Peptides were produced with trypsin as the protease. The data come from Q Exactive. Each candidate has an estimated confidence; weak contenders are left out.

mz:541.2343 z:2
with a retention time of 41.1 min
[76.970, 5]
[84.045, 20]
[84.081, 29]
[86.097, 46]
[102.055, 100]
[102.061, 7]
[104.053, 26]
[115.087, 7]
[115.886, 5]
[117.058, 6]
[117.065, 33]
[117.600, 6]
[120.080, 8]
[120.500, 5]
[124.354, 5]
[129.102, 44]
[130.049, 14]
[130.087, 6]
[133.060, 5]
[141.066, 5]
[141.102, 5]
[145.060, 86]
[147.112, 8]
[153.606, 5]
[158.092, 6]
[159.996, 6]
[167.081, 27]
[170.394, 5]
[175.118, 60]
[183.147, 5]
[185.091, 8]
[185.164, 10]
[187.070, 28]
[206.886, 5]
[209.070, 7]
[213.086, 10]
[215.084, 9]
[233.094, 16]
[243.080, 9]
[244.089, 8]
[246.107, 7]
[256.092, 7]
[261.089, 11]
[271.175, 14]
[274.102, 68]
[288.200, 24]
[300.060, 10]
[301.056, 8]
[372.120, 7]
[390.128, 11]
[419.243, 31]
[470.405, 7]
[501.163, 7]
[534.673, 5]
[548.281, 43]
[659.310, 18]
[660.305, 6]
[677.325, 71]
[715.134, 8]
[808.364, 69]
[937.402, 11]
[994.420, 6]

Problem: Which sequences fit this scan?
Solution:
1) SGEMEEMLR (secure, 99%)

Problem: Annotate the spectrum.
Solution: 84.045 = Imm-E-H2O | 86.097 = Imm-L/I | 102.055 = Imm-E | 104.053 = Imm-M | 117.065 = a2 | 145.060 = b2 | 158.092 = y1-NH3 | 175.118 = y1 | 187.070 = internal GE | 233.094 = internal EM-CO | 243.080 = internal EM-H2O | 246.107 = a3 | 256.092 = b3-H2O | 261.089 = internal EM | 271.175 = y2-NH3 | 274.102 = b3 | 288.200 = y2 | 372.120 = internal EME-H2O | 390.128 = internal EME | 419.243 = y3 | 548.281 = y4 | 659.310 = y5-H2O | 660.305 = y5-NH3 | 677.325 = y5 | 808.364 = y6 | 937.402 = y7 | 994.420 = y8